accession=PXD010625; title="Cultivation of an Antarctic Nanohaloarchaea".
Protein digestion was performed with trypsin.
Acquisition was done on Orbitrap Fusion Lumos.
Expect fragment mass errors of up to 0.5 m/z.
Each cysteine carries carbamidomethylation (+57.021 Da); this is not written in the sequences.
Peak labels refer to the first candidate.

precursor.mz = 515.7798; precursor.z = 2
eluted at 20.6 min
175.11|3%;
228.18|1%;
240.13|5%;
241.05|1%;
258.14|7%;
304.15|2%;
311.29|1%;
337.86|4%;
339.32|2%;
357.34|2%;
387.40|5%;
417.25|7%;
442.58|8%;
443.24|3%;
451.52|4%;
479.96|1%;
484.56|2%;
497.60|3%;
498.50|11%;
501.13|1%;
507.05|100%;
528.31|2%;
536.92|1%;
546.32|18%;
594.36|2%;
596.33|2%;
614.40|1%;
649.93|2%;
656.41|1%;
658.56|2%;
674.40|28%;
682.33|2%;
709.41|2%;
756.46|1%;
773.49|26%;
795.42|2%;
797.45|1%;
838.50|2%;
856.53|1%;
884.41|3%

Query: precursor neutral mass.
Result 1029.545 Da; calc: (m/z − 1.00728) × 2.

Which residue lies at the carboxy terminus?
Arginine (R).

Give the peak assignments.
y(1) at 175.11 | y(3) at 417.25 | y(4) at 546.32 | y(5) at 674.40 | y(5)++ at 337.86 | y(6) at 773.49 | y(6)++ at 387.40 | y(7)++ at 451.52 | b(2) at 258.14 | y(7)-NH3 at 884.41 | b(2)-H2O at 240.13 | b(5)-H2O at 596.33 | precursor-H2O++ at 507.05

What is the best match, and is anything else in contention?
1. EQVKEIER (99%)

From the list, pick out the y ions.
y1, y3, y4, y5, y6 and y7.

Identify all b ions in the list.
b2.

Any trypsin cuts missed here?
1, located after K4.

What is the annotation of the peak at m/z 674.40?
m/z 674.40 corresponds to y(5), i.e. the last 5 residues (KEIER), charge 1+.